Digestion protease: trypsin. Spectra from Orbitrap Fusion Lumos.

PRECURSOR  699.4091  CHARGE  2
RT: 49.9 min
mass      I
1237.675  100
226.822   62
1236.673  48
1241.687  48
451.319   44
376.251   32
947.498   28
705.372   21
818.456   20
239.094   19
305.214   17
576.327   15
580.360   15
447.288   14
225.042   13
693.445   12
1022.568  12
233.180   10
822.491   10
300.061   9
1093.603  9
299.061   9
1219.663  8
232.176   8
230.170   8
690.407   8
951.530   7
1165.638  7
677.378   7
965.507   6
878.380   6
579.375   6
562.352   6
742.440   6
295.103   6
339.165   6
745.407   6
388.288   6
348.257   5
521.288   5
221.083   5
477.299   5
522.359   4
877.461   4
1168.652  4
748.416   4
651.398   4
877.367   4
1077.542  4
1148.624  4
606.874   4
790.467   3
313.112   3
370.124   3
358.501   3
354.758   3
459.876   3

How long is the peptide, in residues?
The peptide is 7 residues long.

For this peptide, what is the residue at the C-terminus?
K, that is, lysine.

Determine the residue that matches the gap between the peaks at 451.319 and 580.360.
The separation is 129.041, consistent with glutamate (E) at residue mass 129.043.

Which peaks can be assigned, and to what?
451.319: y1 +K[+304.2071], 580.360: y2 +E, 693.445: y3 +L, 822.491: y4 +E, 951.530: y5 +E, 1022.568: y6 +A, 376.251: b1 +[+304.2071]-A, 447.288: b2 +A, 576.327: b3 +E, 705.372: b4 +E, 818.456: b5 +L, 947.498: b6 +E, 562.352: y2-H2O, 348.257: a1, 677.378: a4, 790.467: a5, 690.407: prec-H2O++, 305.214: whole tag

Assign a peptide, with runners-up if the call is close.
[+304.2071]-AAEELEK[+304.2071]
Estimated confidence: high
Competing matches: none

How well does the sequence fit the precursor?
Calculated m/z 699.4102 implies an error of -1.6 ppm.